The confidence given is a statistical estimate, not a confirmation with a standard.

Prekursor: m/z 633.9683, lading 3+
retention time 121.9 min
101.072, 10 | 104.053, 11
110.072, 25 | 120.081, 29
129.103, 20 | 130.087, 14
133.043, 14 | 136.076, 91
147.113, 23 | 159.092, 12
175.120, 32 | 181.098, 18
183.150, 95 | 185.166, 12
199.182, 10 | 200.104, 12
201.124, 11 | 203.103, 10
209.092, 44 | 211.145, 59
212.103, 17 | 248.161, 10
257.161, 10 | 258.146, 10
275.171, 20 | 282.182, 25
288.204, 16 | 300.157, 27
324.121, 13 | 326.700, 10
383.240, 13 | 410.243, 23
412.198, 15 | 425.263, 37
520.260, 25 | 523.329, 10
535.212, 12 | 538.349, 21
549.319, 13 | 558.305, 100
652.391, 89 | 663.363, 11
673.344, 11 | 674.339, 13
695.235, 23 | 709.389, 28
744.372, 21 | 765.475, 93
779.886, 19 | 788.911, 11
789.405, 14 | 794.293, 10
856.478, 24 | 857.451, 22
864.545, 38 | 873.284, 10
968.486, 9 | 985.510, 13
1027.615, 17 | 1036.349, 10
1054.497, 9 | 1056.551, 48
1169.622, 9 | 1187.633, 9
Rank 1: EPDPNC[Carbamidomethyl]C[Carbamidomethyl]YVINLHIR
Probability correct: 99%
Modified residues: carbamidomethylation on C6 and carbamidomethylation on C7; Monoisotopic mass: 1898.8767 Da; Error: +3.3 ppm; Intensity explained: 44%; Cleavages seen: 11 of 14; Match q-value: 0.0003; Measured neutral mass: 1898.883 Da; Order taken from the database: E1-D3, P4-N5
Fragment assignments:
101.072, 10 ? | 104.053, 11 ?
110.072, 25 immonium H | 120.081, 29 ?
129.103, 20 ? | 130.087, 14 ?
133.043, 14 immonium C(cam) | 136.076, 91 immonium Y
147.113, 23 ? | 159.092, 12 ?
175.120, 32 y1 | 181.098, 18 ?
183.150, 95 ? | 185.166, 12 ?
199.182, 10 ? | 200.104, 12 ?
201.124, 11 ? | 203.103, 10 ?
209.092, 44 b2-H2O | 211.145, 59 ?
212.103, 17 internal PN | 248.161, 10 ?
257.161, 10 ? | 258.146, 10 ?
275.171, 20 ? | 282.182, 25 ?
288.204, 16 y2 | 300.157, 27 ?
324.121, 13 b3-H2O | 326.700, 10 y5++
383.240, 13 y6++ | 410.243, 23 ?
412.198, 15 ? | 425.263, 37 y3
520.260, 25 y12+++ | 523.329, 10 ?
535.212, 12 b5-H2O | 538.349, 21 y4
549.319, 13 ? | 558.305, 100 ?
652.391, 89 y5 | 663.363, 11 ?
673.344, 11 ? | 674.339, 13 y10++
695.235, 23 ? | 709.389, 28 ?
744.372, 21 ? | 765.475, 93 y6
779.886, 19 y12++ | 788.911, 11 ?
789.405, 14 ? | 794.293, 10 internal PNC[Carbamidomethyl]C[Carbamidomethyl]YV
856.478, 24 ? | 857.451, 22 ?
864.545, 38 y7 | 873.284, 10 b7
968.486, 9 ? | 985.510, 13 ?
1027.615, 17 y8 | 1036.349, 10 b8
1054.497, 9 ? | 1056.551, 48 ?
1169.622, 9 ? | 1187.633, 9 y9
Probable second peptide in the scan: PLAQLADPWQK (2+), giving y1 147.113, b2 211.145, y2 275.171, b3 282.182, b4 410.243, b5 523.329, y4 558.305, b7 709.389, y6 744.372, y7 857.451, y8 985.510, y9 1056.551

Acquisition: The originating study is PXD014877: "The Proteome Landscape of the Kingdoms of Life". Conditions of this sample: organism: Gallus gallus; fraction: high-pH fraction 7. The sample was digested using trypsin. Note that the data were acquired on Q Exactive with HCD fragmentation.